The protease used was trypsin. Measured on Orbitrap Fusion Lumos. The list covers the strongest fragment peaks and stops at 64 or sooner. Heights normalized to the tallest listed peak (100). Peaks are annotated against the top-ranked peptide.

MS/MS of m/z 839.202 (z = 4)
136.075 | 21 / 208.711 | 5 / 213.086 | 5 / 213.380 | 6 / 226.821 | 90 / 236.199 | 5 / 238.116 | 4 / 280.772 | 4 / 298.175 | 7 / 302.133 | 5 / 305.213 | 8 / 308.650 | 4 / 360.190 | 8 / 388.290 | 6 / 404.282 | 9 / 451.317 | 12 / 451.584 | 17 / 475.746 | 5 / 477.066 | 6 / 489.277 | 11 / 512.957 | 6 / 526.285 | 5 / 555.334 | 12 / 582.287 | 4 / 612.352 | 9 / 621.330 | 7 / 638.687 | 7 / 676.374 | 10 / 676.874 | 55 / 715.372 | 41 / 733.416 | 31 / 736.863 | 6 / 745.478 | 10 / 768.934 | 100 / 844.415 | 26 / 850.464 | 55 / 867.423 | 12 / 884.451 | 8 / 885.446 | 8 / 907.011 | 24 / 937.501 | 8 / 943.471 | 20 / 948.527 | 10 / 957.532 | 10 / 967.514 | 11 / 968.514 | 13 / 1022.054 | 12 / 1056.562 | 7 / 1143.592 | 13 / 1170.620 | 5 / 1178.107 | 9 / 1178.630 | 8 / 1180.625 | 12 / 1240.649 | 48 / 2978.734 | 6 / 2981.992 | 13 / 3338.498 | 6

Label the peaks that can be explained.
y4 (489.277); y6 (715.372); y7 (844.415); y9 (1056.562); y10 (1143.592); y11 (1240.649); b4++ (555.334); b5++ (612.352); b6++ (676.874); b7++ (733.416); b8++ (768.934); b9++ (850.464); b10++ (907.011); b11++ (957.532); b12++ (1022.054); b11-H2O++ (948.527); internal-PSL (298.175); internal-TEA (302.133); internal-PSLVE (526.285); imm(Y) (136.075); intact tag (305.213)

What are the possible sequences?
(+304.21)-AWDK(+304.21)NELAYITEAPSLVEPENVTR (high)

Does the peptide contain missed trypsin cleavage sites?
missed=1; after K4.

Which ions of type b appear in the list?
b4, b5, b6, b7, b8, b9, b10, b11 and b12.